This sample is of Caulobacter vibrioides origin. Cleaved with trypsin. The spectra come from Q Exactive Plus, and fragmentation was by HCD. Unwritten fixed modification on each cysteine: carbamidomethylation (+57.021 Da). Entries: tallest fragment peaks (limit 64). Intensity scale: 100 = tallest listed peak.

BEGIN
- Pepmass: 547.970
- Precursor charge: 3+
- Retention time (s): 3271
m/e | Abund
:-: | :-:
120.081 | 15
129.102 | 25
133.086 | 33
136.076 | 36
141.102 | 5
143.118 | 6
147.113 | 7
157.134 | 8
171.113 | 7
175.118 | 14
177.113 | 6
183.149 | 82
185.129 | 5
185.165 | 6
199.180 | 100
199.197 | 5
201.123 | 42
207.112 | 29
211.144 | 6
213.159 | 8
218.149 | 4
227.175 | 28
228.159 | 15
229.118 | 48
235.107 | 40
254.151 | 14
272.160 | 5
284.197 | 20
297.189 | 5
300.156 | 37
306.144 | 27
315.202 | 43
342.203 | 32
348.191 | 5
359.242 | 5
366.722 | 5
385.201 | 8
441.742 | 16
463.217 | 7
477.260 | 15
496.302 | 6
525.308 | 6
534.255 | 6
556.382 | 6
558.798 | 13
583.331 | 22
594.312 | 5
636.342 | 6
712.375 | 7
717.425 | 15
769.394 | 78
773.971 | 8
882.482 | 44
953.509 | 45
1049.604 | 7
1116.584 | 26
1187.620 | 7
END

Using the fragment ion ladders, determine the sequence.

Precursor m/z = 547.970, charge = 3+, neutral mass = 1640.888 Da.

y ladder, starting at 19.018 for water plus a proton, read from the C-terminus:
y1 175.118: +156.100 = R
y3 359.242: +184.124 = tentatively A + L/I, order unknown
y4 496.302: +137.060 = H
y5 583.331: +87.029 = S
y6 712.375: +129.044 = E
y7 769.394: +57.019 = G
y8 882.482: +113.088 = L/I
y9 953.509: +71.027 = A
y10 1116.584: +163.075 = Y
y11 1187.620: +71.036 = A
MH+ - last y ion: 454.28 = an unread stretch

Start at 1.007 (a proton) and follow the b series from the N-terminus:
b2 227.175: +226.168 = perhaps L/I + L/I
b3 342.203: +115.028 = D

Joining the ladders at b 342.203 and y 1187.620: 113.08 = L/I

These singly charged ions give only part of the sequence: [226.168]DLAYALGESH[184.124]R. I and L are not distinguished.

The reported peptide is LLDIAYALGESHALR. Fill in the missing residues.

LL accounts for the 226.168 gap (calc. 226.168).
AL accounts for the 184.124 gap (calc. 184.121).
Calculated mass 1640.889 Da; observed 1640.888 Da.

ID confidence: 0.99
What each peak is: 199.180: a2, 769.394: y7, 229.118: internal LD, 953.509: y9, 882.482: y8, 201.123: internal LD-CO, 235.107: internal AY, 300.156: internal DIA, 136.076: imm Y, 342.203: b3, 207.112: internal AY-CO, 227.175: b2, 306.144: internal AYA, 1116.584: y10, 583.331: y5, 441.742: y8++, 477.260: y9++, 175.118: y1, 558.798: y10++, 385.201: y7++, 157.134: internal IA-CO, 712.375: y6, 463.217: internal DIAY, 171.113: internal LG, 1187.620: y11, 496.302: y4, 143.118: internal LG-CO, 185.129: internal IA, 359.242: y3, 594.312: y11++, 348.191: internal IAY